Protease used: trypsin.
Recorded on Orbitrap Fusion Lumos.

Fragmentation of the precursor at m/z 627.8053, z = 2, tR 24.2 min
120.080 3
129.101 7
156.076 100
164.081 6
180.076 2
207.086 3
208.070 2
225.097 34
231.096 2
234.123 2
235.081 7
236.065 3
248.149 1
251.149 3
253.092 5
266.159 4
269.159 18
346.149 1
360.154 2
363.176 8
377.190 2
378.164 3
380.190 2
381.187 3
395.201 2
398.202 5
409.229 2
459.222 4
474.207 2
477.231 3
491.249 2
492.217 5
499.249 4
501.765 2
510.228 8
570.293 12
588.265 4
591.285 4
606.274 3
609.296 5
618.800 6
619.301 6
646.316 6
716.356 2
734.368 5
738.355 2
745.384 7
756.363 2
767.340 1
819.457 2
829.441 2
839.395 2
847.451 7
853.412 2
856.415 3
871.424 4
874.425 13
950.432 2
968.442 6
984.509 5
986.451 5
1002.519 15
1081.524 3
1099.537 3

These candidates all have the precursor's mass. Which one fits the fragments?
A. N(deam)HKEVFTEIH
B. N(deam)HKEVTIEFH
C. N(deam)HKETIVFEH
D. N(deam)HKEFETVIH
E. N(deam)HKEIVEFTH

It is A, N(deam)HKEVFTEIH. How many b and y ions match? 17 for A, 12 for B, 10 for C, 12 for D and 10 for E.

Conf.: 99%
Identified fragments: [(156.076, "y1"), (269.159, "y2"), (398.202, "y3"), (499.249, "y4"), (646.316, "y5"), (745.384, "y6"), (874.425, "y7"), (1002.519, "y8"), (501.765, "y8++"), (570.293, "y9++"), (253.092, "b2"), (381.187, "b3"), (510.228, "b4"), (609.296, "b5"), (756.363, "b6"), (986.451, "b8"), (1099.537, "b9"), (251.149, "y2-H2O"), (380.190, "y3-H2O"), (856.415, "y7-H2O"), (984.509, "y8-H2O"), (235.081, "b2-H2O"), (236.065, "b2-NH3"), (363.176, "b3-H2O"), (492.217, "b4-H2O"), (591.285, "b5-H2O"), (738.355, "b6-H2O"), (839.395, "b7-H2O"), (968.442, "b8-H2O"), (1081.524, "b9-H2O"), (225.097, "a2"), (618.800, "precursor-H2O++"), (231.096, "TE internal"), (266.159, "HK internal"), (360.154, "FTE-H2O internal"), (377.190, "HKE-H2O internal"), (378.164, "FTE internal"), (395.201, "HKE internal"), (477.231, "EVFT internal"), (491.249, "FTEI internal"), (120.080, "F immonium"), (619.301, "precursor-H2O++ isotope")]